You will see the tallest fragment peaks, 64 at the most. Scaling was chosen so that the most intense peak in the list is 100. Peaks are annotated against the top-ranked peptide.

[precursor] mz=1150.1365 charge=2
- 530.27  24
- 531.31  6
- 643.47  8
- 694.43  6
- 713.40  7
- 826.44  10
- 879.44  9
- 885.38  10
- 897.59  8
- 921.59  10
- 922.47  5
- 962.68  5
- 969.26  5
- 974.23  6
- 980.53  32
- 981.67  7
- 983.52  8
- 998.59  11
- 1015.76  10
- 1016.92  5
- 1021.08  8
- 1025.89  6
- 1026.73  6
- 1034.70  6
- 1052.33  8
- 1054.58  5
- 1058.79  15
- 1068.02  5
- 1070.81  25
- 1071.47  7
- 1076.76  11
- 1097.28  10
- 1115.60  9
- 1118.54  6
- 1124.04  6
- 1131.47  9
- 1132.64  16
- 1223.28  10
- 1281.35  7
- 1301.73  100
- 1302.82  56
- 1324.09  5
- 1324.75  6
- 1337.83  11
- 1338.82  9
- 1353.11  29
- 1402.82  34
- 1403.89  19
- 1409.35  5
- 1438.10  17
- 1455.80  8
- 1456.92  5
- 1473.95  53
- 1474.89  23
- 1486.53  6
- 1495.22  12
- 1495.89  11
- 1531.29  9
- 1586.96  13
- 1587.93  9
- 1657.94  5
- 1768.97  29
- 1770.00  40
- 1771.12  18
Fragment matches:
ion	m/z
y6	694.43
y8 +NL	921.59
y9 +I	1034.70
y12 +PGL	1301.73
y13 +T	1402.82
y14 +A	1473.95
y15 +I	1586.96
b7	713.40
b8 +I	826.44
b9 +A	897.59
b10 +T	998.59
y14-H2O	1455.80
b9-H2O	879.44
b10-H2O	980.53
y8 iso1	922.47
y12 iso1	1302.82
y13 iso1	1403.89
y14-H2O iso1	1456.92
Candidate sequences:
1) VQGISDLIATPGLINLDFADVK | high, 90%
Mods: none
Matched intensity: 44%
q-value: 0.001
From protein: Cell division protein FtsZ (ftsZ, P17865)
Protein positions: 194-215
Protein's organism: Bacillus subtilis
Termini: one end was not made by the enzyme

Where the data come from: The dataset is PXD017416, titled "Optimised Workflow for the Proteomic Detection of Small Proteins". The sample under study is from Bacillus subtilis subsp. subtilis str. 168. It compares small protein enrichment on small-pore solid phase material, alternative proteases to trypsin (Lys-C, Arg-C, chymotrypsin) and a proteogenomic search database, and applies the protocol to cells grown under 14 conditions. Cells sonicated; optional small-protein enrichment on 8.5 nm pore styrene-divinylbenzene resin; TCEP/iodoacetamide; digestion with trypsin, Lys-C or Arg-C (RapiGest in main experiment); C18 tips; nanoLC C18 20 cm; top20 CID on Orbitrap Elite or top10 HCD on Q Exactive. Experimental condition: strain: 168 trp+; material: cells (intracellular proteins); extract: Lys-C digest; method: LTQ Orbitrap Elite, CID. Protein digestion was performed with trypsin. Fragmentation | CID. Low-resolution MS/MS; allow 0.5 m/z on fragment masses.